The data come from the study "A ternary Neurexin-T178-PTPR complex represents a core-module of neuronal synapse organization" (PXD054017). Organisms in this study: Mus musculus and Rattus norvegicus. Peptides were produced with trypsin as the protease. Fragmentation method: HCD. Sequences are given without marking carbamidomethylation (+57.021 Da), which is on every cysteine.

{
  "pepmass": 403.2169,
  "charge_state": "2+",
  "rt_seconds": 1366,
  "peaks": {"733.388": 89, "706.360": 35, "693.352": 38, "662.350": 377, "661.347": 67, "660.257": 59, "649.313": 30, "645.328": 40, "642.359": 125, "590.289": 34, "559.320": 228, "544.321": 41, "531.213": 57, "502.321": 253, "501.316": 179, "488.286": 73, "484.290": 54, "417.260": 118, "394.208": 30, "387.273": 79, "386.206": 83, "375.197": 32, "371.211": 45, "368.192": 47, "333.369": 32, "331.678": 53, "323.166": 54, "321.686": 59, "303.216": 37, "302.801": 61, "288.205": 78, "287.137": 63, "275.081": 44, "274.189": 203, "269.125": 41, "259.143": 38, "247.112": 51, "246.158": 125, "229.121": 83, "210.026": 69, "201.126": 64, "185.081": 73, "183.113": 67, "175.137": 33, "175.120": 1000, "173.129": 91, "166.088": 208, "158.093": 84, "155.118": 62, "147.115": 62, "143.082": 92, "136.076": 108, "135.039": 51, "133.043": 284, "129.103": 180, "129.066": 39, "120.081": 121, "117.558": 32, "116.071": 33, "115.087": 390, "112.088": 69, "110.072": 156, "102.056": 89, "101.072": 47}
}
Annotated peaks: y1 +R (175.12); y2 +A (246.16); y3 +E (375.20); y4 +L (488.29); y5 +A (559.32); y6 +M[Oxidation] (706.36); b2 +VM[Oxidation] (247.11); y1-NH3 (158.09); y6-CH4SO (642.36); b2-CH4SO (183.11); prec-H2O++ (394.21); E immonium (102.06); R-NH3 immonium (112.09)
Peptide call: VM[Oxidation]ALEAR
Confidence: secure, 99%
Modifications: oxidation on M2
Chemical formula: C33H60N10O11S
Calculated mass: 804.4164 Da
Explained intensity: 30%
Observed mass: 804.419 Da
Order taken from the database: none